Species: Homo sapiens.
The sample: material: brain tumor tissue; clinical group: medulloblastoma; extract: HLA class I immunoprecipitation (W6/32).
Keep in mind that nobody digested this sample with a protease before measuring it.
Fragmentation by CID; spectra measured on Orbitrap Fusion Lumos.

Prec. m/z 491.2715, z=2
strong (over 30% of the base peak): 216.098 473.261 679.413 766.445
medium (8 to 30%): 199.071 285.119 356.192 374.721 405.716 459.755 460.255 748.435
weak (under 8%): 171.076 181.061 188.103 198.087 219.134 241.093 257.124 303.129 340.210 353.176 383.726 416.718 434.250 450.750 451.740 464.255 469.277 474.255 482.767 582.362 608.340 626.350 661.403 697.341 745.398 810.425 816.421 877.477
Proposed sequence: NTSPIIHSI
Match probability: 99%
Chemical formula: C43H72N12O14
Theoretical neutral mass: 980.5291 Da
Mass error: -0.7 ppm
Matched intensity: 71%
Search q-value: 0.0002
From protein: Pleckstrin homology domain-containing family G member 4B (PLEKHG4B, Q96PX9)
Taxon: Homo sapiens
Residues whose order the peaks leave open: S8-I9
Peak assignments: 188.10: a(2) | 198.09: b(2)-H2O | 199.07: b(2)-NH3 | 216.10: b(2) | 219.13: y(2) | 285.12: b(3)-H2O | 303.13: b(3) | 340.21: y(6)²⁺ | 356.19: y(3) | 374.72: y(7)-H2O²⁺ | 383.73: y(7)²⁺ | 416.72: b(8)-H2O²⁺ | 434.25: y(8)²⁺ | 469.28: y(4) | 582.36: y(5) | 608.34: b(6)-H2O | 626.35: b(6) | 661.40: y(6)-H2O | 679.41: y(6) | 745.40: b(7)-H2O | 748.44: y(7)-H2O | 766.45: y(7)